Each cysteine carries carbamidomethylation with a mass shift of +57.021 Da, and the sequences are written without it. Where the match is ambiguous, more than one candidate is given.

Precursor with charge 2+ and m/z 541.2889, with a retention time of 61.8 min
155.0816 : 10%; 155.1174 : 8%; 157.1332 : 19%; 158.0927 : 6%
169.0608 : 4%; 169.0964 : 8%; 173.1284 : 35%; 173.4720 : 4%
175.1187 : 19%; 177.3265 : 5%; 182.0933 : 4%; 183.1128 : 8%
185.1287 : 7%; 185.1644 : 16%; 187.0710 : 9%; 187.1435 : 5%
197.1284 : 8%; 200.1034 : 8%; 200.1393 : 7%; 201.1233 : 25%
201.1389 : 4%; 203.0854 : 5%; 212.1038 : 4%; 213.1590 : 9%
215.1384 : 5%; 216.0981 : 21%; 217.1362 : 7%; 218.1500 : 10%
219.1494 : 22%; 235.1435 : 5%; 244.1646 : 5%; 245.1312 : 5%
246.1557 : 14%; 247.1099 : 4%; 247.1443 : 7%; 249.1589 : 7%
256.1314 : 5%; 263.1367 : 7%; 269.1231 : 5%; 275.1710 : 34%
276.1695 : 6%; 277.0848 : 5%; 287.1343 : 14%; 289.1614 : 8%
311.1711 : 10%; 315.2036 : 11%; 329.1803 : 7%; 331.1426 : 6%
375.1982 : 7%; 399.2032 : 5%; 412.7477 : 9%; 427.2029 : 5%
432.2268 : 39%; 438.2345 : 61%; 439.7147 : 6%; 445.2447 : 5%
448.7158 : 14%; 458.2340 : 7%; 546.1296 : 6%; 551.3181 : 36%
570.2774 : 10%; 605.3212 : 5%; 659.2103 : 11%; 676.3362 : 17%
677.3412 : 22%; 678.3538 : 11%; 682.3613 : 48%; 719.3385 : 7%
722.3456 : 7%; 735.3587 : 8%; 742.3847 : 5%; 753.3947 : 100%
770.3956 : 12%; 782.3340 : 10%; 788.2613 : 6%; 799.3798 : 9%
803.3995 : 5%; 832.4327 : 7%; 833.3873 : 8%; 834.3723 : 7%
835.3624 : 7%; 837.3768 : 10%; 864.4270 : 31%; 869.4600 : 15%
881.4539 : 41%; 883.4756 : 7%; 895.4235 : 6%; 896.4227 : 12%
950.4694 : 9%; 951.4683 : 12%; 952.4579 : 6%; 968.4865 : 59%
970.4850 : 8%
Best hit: LSQAMIYGAK, probability 99%
PTMs: none; Chemical formula: C48H80N12O14S; Mass error: -0.5 ppm; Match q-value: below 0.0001; Protein's organism: Aquifex aeolicus; Order taken from the database: A9-K10
Fragment assignments: 753.3947 y7; 438.2345 y4; 968.4865 y9; 682.3613 y6; 881.4539 y8; 551.3181 y5; 173.1284 a2; 275.1710 y3; 864.4270 b8; 201.1233 b2; 216.0981 internal-SQ; 287.1343 internal-SQA; 951.4683 y9-NH3; 311.1711 b3-H2O; 218.1500 y2; 950.4694 y9-H2O; 183.1128 b2-H2O; 200.1034 internal-QA; 200.1393 y2-H2O; 329.1803 b3; 217.1362 internal-MI-CO; 331.1426 internal-QAM; 245.1312 internal-MI; 269.1231 internal-SQA-H2O; 203.0854 internal-AM

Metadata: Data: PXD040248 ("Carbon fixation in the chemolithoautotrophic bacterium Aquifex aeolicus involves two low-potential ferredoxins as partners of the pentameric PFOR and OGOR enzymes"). This one is from Aquifex aeolicus. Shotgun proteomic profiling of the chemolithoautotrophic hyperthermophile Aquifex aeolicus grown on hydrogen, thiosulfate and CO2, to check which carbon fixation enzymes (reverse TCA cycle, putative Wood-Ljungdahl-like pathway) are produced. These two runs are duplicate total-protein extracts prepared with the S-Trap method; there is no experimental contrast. The sample: strain: VF5; material: cells; medium: SME mineral medium with thiosulfate under H2/CO2; time: late exponential phase; extract: total protein extract (5% SDS), S-Trap digestion. Enzymatic digestion was performed using trypsin. Acquisition: HCD on Q Exactive.